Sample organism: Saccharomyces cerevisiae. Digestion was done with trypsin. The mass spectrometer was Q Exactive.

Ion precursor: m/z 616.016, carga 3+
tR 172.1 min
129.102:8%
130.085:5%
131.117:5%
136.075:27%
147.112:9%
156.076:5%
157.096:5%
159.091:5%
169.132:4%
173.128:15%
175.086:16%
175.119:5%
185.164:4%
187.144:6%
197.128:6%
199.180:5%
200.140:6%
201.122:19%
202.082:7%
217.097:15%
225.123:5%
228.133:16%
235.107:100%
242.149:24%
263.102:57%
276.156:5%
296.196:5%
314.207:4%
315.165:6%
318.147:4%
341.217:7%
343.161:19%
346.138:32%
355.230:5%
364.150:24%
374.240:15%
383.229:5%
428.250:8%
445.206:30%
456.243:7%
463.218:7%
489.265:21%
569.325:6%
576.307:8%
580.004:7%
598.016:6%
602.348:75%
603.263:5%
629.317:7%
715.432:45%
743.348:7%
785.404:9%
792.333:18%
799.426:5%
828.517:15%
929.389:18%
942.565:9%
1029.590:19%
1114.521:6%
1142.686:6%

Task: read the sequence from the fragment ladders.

The precursor ion at m/z 616.016 carries charge 3+, so its neutral mass is 1845.026 Da.

y series, read from the C-terminus, starting from water plus a proton (19.018):
y1 147.112: +128.094 = K
y3 374.240: +227.128 = a gap that could be A + R, or L/I + N, or Q + V
y4 489.265: +115.025 = D
y5 602.348: +113.083 = L/I
y6 715.432: +113.084 = L/I
y7 828.517: +113.085 = L/I
y8 942.565: +114.048 = N
y9 1029.590: +87.025 = S
y10 1142.686: +113.096 = L/I
How far from the last y ion to MH+? 703.35 = unidentified residues

b series, N-terminal residue first, counted from a proton (1.007):
b2 263.102: +262.095 = a gap that could be C(+45.99) + L/I, or D + F, or M + M
b3 364.150: +101.048 = T
b4 463.218: +99.068 = V
b5 576.307: +113.089 = L/I

From b 576.307, y 1142.686 and the neutral mass: 128.05 = Q

Sequence with mass gaps: <gap 262.095>TVLQLSNLLLD<gap 227.128>K. Read L as L or I.

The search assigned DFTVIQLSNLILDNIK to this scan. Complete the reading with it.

DF accounts for the 262.095 gap (calc. 262.095).
NI accounts for the 227.128 gap (calc. 227.127).
The peptide's calculated mass is 1845.025 Da.

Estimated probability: 99%
Ion assignments: 147.112 is y1 +K, 374.240 is y3 +NI, 489.265 is y4 +D, 602.348 is y5 +L, 715.432 is y6 +I, 828.517 is y7 +L, 942.565 is y8 +N, 1029.590 is y9 +S, 1142.686 is y10 +L, 263.102 is b2 +DF, 364.150 is b3 +T, 463.218 is b4 +V, 576.307 is b5 +I, 129.102 is y1-H2O, 130.085 is y1-NH3, 346.138 is b3-H2O, 445.206 is b4-H2O, 799.426 is b7-H2O, 235.107 is a2, 173.128 is int TV-CO, 200.140 is int NL-CO, 201.122 is int TV, 202.082 is int SN, 228.133 is int NL, 242.149 is int IQ, 296.196 is int TVI-H2O, 314.207 is int TVI, 315.165 is int LSN, 341.217 is int VIQ, 343.161 is int LDN, 428.250 is int LSNL, 456.243 is int ILDN